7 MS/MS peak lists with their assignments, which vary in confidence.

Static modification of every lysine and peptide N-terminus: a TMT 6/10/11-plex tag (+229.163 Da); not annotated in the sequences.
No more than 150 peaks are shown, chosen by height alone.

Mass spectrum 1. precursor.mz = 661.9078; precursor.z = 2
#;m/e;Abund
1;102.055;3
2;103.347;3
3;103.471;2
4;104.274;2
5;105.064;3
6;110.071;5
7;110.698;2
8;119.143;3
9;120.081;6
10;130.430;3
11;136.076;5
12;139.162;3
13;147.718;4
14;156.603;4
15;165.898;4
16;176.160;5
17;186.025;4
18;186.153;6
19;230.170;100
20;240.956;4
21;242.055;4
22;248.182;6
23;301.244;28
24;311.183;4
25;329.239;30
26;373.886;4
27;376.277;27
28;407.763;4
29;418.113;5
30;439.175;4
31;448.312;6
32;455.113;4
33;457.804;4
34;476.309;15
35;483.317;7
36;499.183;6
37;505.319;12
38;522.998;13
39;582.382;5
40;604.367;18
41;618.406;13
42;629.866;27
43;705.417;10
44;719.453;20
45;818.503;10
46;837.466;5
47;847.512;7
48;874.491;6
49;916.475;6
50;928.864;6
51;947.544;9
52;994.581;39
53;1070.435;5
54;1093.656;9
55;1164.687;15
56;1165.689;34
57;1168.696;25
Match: FVTQLEK 0.55 / VFTQLEK 0.15 / FVQTLEK 0.10
The peaks leave doubt about the order of one residue pair.
Peak assignments under the best match: 102.055 E immonium, 120.081 F immonium, 230.170 tag ion, 376.277 y1, 448.312 a2, 476.309 b2, 505.319 y2, 618.406 y3, 705.417 b4, 818.503 b5, 847.512 y5, 947.544 b6

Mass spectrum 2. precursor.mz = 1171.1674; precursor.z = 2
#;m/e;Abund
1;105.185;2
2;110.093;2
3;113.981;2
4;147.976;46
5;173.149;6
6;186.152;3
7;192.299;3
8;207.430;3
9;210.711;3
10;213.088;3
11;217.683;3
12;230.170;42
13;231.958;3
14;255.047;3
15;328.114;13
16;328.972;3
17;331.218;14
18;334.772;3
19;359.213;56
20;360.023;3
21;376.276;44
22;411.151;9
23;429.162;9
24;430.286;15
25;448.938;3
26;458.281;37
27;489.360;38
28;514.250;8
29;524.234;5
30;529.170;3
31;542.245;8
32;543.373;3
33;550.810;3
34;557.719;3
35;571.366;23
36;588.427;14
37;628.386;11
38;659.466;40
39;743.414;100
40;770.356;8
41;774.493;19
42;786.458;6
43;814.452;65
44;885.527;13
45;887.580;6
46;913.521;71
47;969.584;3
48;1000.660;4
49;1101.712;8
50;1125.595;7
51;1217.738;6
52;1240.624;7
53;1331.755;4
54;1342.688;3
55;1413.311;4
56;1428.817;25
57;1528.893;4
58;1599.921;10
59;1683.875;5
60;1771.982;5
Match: EVLGDAVPDDTLIDAVLK 0.99
Elemental formula: C99[13C]8H179N21[15N]2O34; Calculated monoisotopic mass: 2340.3194 Da; Precursor mass error: +0.4 ppm; Explained intensity: 81%; Bond coverage: 17 of 17; Order not shown by the fragments: none
Peak assignments: 213.088 internal PD, 230.170 tag ion, 328.114 internal PDD, 331.218 a1, 359.213 b1, 376.276 y1, 429.162 internal PDDT, 430.286 a2, 458.281 b2, 489.360 y2, 542.245 internal PDDTL, 543.373 a3, 571.366 b3, 588.427 y3, 628.386 b4, 659.466 y4, 743.414 b5, 774.493 y5, 786.458 a6, 814.452 b6, 885.527 a7, 887.580 y6, 913.521 b7, 1000.660 y7, 1101.712 y8, 1125.595 b9, 1240.624 b10, 1331.755 y10, 1428.817 y11

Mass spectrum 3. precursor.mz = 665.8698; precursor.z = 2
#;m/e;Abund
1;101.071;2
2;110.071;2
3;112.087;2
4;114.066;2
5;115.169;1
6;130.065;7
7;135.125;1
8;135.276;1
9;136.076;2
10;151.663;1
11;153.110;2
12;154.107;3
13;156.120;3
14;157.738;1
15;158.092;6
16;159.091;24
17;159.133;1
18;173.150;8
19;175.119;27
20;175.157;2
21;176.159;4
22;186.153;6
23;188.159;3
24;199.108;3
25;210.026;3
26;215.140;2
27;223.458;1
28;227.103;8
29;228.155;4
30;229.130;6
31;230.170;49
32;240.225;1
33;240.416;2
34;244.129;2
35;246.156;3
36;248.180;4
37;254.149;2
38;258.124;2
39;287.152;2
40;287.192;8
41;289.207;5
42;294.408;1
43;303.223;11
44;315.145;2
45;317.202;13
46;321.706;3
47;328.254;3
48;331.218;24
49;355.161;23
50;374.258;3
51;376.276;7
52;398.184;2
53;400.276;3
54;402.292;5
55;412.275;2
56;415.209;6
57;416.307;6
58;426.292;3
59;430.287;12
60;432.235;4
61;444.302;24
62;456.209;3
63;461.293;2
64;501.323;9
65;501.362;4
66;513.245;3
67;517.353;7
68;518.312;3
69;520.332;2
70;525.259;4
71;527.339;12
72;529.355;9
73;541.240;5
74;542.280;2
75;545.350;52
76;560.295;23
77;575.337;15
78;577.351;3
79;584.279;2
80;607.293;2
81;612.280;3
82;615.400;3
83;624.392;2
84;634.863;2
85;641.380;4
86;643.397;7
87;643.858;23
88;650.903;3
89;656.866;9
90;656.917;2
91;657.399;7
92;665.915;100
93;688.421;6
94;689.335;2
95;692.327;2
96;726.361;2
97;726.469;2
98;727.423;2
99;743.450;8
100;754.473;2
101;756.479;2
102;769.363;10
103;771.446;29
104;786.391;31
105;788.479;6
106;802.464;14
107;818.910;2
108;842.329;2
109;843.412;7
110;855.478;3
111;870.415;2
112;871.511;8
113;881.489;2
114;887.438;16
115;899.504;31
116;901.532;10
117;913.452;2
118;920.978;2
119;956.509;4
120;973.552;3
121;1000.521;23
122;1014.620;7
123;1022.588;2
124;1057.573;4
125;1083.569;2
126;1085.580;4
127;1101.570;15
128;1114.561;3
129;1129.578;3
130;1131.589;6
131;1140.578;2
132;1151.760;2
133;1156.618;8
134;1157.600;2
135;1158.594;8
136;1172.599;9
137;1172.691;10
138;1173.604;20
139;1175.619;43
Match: TLTPEQWAR 0.99
Elemental formula: C57[13C]4H96N15[15N]O17; Calculated monoisotopic mass: 1329.7244 Da; Precursor mass error: +0.5 ppm; Explained intensity: 49%; Bond coverage: 8 of 8; Order not shown by the fragments: none
Peak assignments: 101.071 Q immonium, 112.087 R-NH3 immonium, 158.092 y1-NH3, 159.091 W immonium, 175.119 y1, 199.108 internal TP, 215.140 internal LT, 227.103 internal PE, 229.130 y2-NH3, 230.170 tag ion, 246.156 y2, 258.124 internal WA, 287.152 internal QW-CO, 303.223 a1, 315.145 internal QW, 331.218 b1, 355.161 internal PEQ, 415.209 y3-NH3, 416.307 a2, 426.292 b2-H2O, 432.235 y3, 444.302 b2, 456.209 internal TPEQ, 517.353 a3, 527.339 b3-H2O, 541.240 internal PEQW, 542.280 y4-H2O, 545.350 b3, 560.295 y4, 612.280 internal PEQWA, 624.392 b4-H2O, 656.866 prec-H2O²⁺, 689.335 y5, 743.450 a5, 769.363 y6-NH3, 771.446 b5, 786.391 y6, 870.415 y7-NH3, 871.511 a6, 881.489 b6-H2O, 887.438 y7, 899.504 b6, 1000.521 y8, 1085.580 b7, 1156.618 b8

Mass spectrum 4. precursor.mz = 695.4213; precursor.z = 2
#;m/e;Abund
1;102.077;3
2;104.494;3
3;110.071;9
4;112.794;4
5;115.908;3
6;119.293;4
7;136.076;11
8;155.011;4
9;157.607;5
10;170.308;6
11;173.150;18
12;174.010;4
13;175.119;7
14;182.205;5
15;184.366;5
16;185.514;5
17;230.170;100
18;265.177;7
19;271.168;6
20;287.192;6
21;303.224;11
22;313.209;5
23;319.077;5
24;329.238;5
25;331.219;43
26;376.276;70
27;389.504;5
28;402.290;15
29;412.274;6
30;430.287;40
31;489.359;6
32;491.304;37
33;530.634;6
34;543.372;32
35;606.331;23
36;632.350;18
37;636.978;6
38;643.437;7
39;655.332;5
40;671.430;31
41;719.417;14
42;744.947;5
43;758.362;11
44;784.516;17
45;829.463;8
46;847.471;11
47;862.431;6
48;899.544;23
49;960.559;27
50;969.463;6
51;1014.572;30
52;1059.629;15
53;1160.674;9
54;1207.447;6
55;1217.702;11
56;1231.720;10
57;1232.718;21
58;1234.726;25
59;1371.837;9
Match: TVLQIDDK 0.99
Elemental formula: C56[13C]8H110N12[15N]2O19; Calculated monoisotopic mass: 1388.8281 Da; Precursor mass error: -0.0 ppm; Explained intensity: 66%; Bond coverage: 7 of 7; Order not shown by the fragments: none
Peak assignments: 230.170 tag ion, 303.224 a1, 331.219 b1, 376.276 y1, 402.290 a2, 412.274 b2-H2O, 430.287 b2, 491.304 y2, 543.372 b3, 606.331 y3, 643.437 a4, 671.430 b4, 719.417 y4, 784.516 b5, 829.463 y5-H2O, 847.471 y5, 899.544 b6, 960.559 y6, 1014.572 b7, 1059.629 y7

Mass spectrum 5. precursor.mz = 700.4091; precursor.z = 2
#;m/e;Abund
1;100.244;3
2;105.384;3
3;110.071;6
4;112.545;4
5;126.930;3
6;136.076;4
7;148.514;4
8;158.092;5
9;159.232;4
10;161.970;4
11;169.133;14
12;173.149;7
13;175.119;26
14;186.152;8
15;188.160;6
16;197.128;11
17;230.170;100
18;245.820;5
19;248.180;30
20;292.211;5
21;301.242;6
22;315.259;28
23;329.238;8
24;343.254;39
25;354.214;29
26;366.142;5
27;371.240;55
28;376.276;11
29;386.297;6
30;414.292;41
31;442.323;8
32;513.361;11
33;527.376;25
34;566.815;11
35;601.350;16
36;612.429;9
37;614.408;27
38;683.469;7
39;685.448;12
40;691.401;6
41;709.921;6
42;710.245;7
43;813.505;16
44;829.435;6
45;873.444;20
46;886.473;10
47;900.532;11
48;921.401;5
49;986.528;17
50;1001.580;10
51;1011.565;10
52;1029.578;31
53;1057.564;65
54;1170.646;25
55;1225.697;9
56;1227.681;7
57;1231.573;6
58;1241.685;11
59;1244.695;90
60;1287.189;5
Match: LAISAQSEPVR 0.99
Elemental formula: C58[13C]4H107N16[15N]O19; Calculated monoisotopic mass: 1398.8034 Da; Precursor mass error: +0.2 ppm; Explained intensity: 63%; Bond coverage: 9 of 10; Order not shown by the fragments: P9-V10
Peak assignments: 158.092 y1-NH3, 169.133 internal PV-CO, 175.119 y1, 197.128 internal PV, 230.170 tag ion, 315.259 a1, 343.254 b1, 354.214 y3-NH3, 371.240 y3, 386.297 a2, 414.292 b2, 527.376 b3, 614.408 b4, 685.448 b5, 691.401 prec-H2O²⁺, 813.505 b6, 873.444 y8, 900.532 b7, 986.528 y9, 1001.580 a8, 1011.565 b8-H2O, 1029.578 b8, 1057.564 y10, 1225.697 b10

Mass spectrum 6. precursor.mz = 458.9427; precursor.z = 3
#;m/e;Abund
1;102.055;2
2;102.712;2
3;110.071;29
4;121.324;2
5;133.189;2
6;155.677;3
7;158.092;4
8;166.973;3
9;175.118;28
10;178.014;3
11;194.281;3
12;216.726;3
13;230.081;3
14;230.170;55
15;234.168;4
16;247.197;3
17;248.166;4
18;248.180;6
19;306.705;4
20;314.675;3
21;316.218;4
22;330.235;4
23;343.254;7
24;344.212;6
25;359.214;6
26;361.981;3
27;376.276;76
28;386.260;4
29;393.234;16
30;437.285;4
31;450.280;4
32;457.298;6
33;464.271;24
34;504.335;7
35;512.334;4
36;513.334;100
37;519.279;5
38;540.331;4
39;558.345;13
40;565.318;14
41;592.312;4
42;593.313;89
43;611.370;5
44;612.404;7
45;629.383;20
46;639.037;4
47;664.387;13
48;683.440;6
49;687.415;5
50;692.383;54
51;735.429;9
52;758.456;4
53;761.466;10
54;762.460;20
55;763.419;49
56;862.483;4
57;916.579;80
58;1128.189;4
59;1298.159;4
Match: YAEVAVHK 0.99
Elemental formula: C58[13C]8H105N13[15N]2O16; Calculated monoisotopic mass: 1373.8073 Da; Precursor mass error: -0.7 ppm; Explained intensity: 63%; Bond coverage: 7 of 7; Order not shown by the fragments: none
Peak assignments: 102.055 E immonium, 110.071 H immonium, 230.170 tag ion, 306.705 y3²⁺, 376.276 y1, 393.234 b1, 464.271 b2, 513.334 y2, 565.318 a3, 593.313 b3, 612.404 y3, 664.387 a4, 683.440 y4, 692.383 b4, 735.429 a5, 763.419 b5, 862.483 b6

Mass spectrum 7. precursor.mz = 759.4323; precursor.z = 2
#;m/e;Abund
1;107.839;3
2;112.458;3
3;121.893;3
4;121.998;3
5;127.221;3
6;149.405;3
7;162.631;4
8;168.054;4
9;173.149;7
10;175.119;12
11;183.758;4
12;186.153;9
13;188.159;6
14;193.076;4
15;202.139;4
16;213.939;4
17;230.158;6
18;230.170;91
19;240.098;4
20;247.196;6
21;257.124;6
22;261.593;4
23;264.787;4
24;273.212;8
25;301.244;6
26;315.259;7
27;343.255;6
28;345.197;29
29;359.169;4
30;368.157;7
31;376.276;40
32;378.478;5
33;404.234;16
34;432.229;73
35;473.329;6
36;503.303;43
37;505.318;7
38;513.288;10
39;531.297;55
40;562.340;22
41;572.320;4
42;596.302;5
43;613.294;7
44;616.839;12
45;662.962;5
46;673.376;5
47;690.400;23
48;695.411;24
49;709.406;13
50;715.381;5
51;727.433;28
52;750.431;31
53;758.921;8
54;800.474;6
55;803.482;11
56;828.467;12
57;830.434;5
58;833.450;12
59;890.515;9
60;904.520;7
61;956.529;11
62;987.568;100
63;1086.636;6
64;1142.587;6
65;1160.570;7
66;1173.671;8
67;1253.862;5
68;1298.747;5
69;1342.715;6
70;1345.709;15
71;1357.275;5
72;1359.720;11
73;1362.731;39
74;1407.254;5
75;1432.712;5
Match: DSVPSLQGEK 0.99
Elemental formula: C60[13C]8H114N14[15N]2O22; Calculated monoisotopic mass: 1516.8503 Da; Precursor mass error: -0.1 ppm; Explained intensity: 62%; Bond coverage: 9 of 9; Order not shown by the fragments: none
Peak assignments: 230.170 tag ion, 345.197 b1, 376.276 y1, 404.234 a2, 432.229 b2, 503.303 a3, 505.318 y2, 513.288 b3-H2O, 531.297 b3, 562.340 y3, 673.376 y4-NH3, 690.400 y4, 715.381 b5, 750.431 prec-H2O²⁺, 800.474 a6, 803.482 y5, 828.467 b6, 890.515 y6, 956.529 b7, 987.568 y7, 1086.636 y8, 1142.587 b9, 1173.671 y9

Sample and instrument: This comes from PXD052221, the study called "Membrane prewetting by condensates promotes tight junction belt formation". Sample from Canis lupus familiaris. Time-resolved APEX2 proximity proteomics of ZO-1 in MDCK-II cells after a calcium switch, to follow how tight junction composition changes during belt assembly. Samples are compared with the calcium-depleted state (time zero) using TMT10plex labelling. Digested with trypsin. The instrument used was Orbitrap Fusion Lumos.